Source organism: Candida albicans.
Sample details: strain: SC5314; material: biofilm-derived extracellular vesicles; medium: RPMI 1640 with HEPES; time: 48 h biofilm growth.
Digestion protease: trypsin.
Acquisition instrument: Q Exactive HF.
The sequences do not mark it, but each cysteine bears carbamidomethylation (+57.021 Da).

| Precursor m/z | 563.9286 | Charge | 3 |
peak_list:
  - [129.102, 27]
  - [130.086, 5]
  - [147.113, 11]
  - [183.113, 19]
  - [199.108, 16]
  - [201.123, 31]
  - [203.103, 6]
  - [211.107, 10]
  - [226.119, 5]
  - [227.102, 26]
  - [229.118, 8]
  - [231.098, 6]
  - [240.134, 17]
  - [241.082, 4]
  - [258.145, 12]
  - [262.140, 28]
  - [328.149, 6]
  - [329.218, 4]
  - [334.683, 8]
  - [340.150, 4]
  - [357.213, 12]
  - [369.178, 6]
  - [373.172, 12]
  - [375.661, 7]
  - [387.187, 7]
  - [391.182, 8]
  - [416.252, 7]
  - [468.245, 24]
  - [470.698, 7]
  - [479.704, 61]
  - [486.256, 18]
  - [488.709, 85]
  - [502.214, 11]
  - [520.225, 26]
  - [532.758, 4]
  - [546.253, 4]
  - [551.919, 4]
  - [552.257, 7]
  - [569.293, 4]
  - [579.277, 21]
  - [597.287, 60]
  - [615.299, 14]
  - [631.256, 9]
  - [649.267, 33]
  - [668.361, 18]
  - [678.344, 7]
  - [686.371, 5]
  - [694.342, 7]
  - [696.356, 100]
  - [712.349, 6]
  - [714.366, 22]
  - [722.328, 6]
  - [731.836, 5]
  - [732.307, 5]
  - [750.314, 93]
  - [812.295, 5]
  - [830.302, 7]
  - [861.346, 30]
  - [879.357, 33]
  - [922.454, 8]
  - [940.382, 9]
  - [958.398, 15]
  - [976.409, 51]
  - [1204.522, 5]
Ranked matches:
* EVEKEVPETEEEDK: near certain, 99%
Calculated mass: 1688.7629 Da
Explained intensity: 86%
Protein: Heat shock protein 90 homolog (HSP90, P46598)
Taxon: Candida albicans
Order not fixed by the main ion series: E1-V2, E3-K4
Assigned peaks:
- y1-H2O, 129.102
- y1-NH3, 130.086
- y1, 147.113
- int. PE-CO, 199.108
- a2, 201.123
- int. ET-CO, 203.103
- b2-H2O, 211.107
- int. PE, 227.102
- b2, 229.118
- int. ET, 231.098
- int. EK-H2O, 240.134
- int. EK, 258.145
- y2, 262.140
- int. PET, 328.149
- b3-H2O, 340.150
- int. VEK, 357.213
- int. EKE-H2O, 369.178
- y3-H2O, 373.172
- y6 2+, 375.661
- int. EKE, 387.187
- y3, 391.182
- b4-H2O, 468.245
- y8-H2O 2+, 479.704
- b4, 486.256
- y8 2+, 488.709
- y4-H2O, 502.214
- y4, 520.225
- b5-H2O, 597.287
- b5, 615.299
- y5-H2O, 631.256
- y5, 649.267
- a6, 686.371
- b6-H2O, 696.356
- b6, 714.366
- y12-H2O 2+, 722.328
- y6-H2O, 732.307
- y6, 750.314
- y7-H2O, 861.346
- y7, 879.357
- b8-H2O, 922.454
- y8-H2O, 958.398
- y8, 976.409
- y10, 1204.522